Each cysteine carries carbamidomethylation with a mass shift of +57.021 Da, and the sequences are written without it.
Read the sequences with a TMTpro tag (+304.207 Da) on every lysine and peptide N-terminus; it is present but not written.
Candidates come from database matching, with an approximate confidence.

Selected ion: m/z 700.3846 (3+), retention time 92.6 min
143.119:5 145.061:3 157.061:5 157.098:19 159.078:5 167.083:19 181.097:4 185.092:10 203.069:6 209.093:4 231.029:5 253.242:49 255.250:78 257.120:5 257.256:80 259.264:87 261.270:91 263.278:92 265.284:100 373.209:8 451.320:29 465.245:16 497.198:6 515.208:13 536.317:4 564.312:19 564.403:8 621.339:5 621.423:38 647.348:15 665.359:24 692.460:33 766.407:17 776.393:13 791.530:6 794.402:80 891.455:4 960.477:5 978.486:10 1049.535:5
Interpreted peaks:
y1 +K 451.32
y2 +I 564.40
y3 +G 621.42
y4 +A 692.46
y5 +V 791.53
b1 +C 465.25
b2 +V 564.31
b3 +T 665.36
b4 +E 794.40
b5 +P 891.46
b6 +S 978.49
b3-H2O 647.35
b4-H2O 776.39
b6-H2O 960.48
a2 536.32
a4 766.41
int PSAGSD 515.21
Best match: CVTEPSAGSDVAGIK [0.99]
Formula: C77[13C]14H153N19[15N]4O30S
Mass error: +4.5 ppm
Intensity explained: 33%
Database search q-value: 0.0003
Termini: one end was not made by the enzyme

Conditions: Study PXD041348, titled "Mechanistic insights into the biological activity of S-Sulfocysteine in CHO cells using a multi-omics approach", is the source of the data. The biological source of the sample is Cricetulus griseus. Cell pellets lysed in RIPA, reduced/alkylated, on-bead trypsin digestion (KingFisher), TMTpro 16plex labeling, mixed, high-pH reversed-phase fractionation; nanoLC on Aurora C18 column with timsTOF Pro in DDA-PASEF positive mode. Sample conditions: run type: fraction series; strain: CHO-K1 GS; material: cells; extract: tryptic peptides, high pH reversed-phase fraction; fraction: fraction 2. Proteins were proteolysed with trypsin. Measured on timsTOF Pro.